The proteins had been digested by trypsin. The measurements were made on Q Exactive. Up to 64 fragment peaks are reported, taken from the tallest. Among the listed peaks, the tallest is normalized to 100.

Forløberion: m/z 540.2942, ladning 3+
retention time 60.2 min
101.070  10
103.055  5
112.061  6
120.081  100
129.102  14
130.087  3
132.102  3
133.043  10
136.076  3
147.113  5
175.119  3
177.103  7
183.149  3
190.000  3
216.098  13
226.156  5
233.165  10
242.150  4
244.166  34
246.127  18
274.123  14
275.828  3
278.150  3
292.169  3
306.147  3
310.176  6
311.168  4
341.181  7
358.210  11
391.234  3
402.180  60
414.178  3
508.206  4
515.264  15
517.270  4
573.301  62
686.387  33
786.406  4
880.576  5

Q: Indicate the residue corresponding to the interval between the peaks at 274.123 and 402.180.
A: The peaks are 128.057 apart, matching glutamine (Q) with residue mass 128.059.

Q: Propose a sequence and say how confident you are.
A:
1. C[Carbamidomethyl]LQLLTGFISQNPK, 0.99

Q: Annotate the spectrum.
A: immonium Q = 101.070; immonium F = 120.081; y1-H2O = 129.102; y1-NH3 = 130.087; a1 = 133.043; y1 = 147.113; SQ internal = 216.098; y2-H2O = 226.156; LQ internal = 242.150; y2 = 244.166; a2 = 246.127; b2 = 274.123; y5-H2O²⁺ = 278.150; TGF internal = 306.147; y3-NH3 = 341.181; y3 = 358.210; b3 = 402.180; b4 = 515.264; y5 = 573.301; y6 = 686.387